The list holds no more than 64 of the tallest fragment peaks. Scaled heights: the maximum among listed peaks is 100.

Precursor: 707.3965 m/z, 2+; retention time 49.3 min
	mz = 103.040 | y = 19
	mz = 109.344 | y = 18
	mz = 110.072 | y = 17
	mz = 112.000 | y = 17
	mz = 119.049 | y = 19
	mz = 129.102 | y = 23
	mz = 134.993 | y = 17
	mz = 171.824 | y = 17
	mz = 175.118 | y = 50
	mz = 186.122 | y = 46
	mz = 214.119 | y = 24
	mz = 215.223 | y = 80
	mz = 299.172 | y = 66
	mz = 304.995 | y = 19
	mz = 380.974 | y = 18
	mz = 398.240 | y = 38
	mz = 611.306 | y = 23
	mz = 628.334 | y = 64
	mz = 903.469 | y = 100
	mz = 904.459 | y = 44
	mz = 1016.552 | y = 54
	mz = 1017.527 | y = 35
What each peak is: 903.469 (y7); 299.172 (b3); 628.334 (y5); 1016.552 (y8); 175.118 (y1); 186.122 (internal-NV-CO); 398.240 (b4); 214.119 (internal-NV); 611.306 (y5-NH3)
Possible sequences:
#1 LANVIFQPIQDR 0.90
Mods: none
Bond coverage: 5 of 11
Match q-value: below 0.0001
From protein: Putative isocitrate lyase subunit B (aceAb, O07717)
Taxon: Mycobacterium tuberculosis
Order not shown by the fragments: L1-N3, F6-Q7, P8-D11

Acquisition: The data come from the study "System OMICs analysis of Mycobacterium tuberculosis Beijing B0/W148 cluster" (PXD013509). Taxon: Mycobacterium tuberculosis. Cells grown statically in Middlebrook 7H9 with OADC, bead-beating lysis, SDS/DTT, 1D SDS-PAGE, in-gel trypsin digestion (fractionated or total load), C18 cleanup; nano-LC C18 with Q Exactive HF, data-dependent top-25 HCD. Conditions of this sample: material: cells; medium: Middlebrook 7H9 with OADC; extract: whole-cell lysate, in-gel trypsin digest. Digestion protease: trypsin.